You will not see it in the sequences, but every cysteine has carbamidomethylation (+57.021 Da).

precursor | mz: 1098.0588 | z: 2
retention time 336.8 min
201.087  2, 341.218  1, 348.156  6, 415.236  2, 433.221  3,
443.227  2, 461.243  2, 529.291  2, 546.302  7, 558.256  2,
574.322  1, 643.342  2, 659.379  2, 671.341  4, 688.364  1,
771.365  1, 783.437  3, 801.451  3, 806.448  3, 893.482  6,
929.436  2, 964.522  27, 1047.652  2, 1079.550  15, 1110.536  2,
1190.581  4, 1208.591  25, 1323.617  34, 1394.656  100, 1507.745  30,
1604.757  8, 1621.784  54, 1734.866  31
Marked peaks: y6 = 546.302; y7 = 659.379; y8 = 806.448; y9 = 893.482; y10 = 964.522; y11 = 1079.550; y12 = 1208.591; y13 = 1323.617; y14 = 1394.656; y15 = 1507.745; y16 = 1621.784; y17 = 1734.866; b2 = 201.087; b3 = 348.156; b4 = 461.243; b5 = 574.322; b6 = 688.364; b7 = 801.451; y12-H2O = 1190.581; y16-NH3 = 1604.757; b4-H2O = 443.227; b6-NH3 = 671.341; b7-H2O = 783.437; int ILN = 341.218
What it could be:
1. EAFILNIADEDASFILGSGGR 99%
Modifications: none | Formula: C97H151N25O33 | Matched intensity: 96% | Order not fixed by the main ion series: E1-A2, L16-R21

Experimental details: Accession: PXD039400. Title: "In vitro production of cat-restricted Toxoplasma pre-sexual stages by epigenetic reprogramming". The study's record names Homo sapiens and Toxoplasma gondii RH. Recorded for this sample: strain: RH AP2XII-1 mAID / AP2XI-2 mAID; material: infected human foreskin fibroblast cells; genotype: AP2XII-1 and AP2XI-2 conditional double knockdown (auxin-inducible degron); treatment: indole-3-acetic acid (AP2 depletion); time: 48 h; medium: DMEM with 10% fetal bovine serum. The proteins underwent trypsin digestion. The measurements were made on Q Exactive HF.